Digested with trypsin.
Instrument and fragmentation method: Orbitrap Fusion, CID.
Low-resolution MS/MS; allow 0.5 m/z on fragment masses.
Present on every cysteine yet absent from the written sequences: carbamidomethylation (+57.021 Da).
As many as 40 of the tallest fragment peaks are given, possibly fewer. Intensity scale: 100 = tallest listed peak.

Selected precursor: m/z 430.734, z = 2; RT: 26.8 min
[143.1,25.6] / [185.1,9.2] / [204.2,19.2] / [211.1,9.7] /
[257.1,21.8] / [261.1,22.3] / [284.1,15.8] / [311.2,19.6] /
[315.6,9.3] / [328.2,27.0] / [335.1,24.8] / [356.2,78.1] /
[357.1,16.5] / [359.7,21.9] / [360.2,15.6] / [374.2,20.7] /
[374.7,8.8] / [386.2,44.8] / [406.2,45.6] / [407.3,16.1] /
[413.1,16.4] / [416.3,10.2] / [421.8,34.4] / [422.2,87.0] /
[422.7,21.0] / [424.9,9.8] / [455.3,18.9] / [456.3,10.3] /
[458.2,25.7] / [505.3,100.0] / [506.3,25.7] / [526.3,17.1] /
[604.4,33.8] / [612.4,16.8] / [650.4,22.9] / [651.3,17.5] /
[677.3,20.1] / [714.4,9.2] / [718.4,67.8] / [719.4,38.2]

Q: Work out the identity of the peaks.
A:
204.2,y2+
335.1,y3+
406.2,y4+
505.3,y5+
604.4,y6+
718.4,y7+
359.7,y7++
143.1,b2+
257.1,b3+
356.2,b4+
455.3,b5+
526.3,b6+
714.4,b8+
328.2,a4+
421.8,precursor-H2O++
357.1,b4+ isotope
407.3,y4+ isotope
506.3,y5+ isotope
719.4,y7+ isotope

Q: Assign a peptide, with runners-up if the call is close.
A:
1. AANVVAMGK | almost certain, 99%